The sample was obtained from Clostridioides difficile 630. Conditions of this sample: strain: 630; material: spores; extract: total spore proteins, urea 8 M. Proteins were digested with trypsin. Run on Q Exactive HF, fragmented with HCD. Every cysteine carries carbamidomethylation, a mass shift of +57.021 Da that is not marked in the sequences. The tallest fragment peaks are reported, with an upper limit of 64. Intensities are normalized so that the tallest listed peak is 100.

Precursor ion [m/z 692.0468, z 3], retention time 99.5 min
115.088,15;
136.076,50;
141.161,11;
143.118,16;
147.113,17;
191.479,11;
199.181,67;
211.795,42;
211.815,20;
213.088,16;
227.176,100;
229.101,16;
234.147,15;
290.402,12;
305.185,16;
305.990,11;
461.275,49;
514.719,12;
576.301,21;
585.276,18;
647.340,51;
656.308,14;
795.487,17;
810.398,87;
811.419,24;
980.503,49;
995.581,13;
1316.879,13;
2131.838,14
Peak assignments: 227.18: b2; 810.40: y8; 199.18: a2; 647.34: y7; 136.08: Y immonium; 980.50: y10; 461.28: y5; 576.30: y6; 585.28: internal PMINE; 795.49: b7; 147.11: y1; 229.10: internal PM; 305.19: y3; 234.15: y2; 656.31: internal PMINEA
Proposed peptide: ILIPMINEAVGIYADGVASK (confidence 99%)
Mods: none | Theoretical neutral mass: 2073.1180 Da | Precursor mass error: +0.3 ppm | Bonds covered: 10 of 19 | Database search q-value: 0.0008 | From protein: 3-hydroxybutyryl-CoA dehydrogenase (hbd, P45364) | Taxon: Clostridioides difficile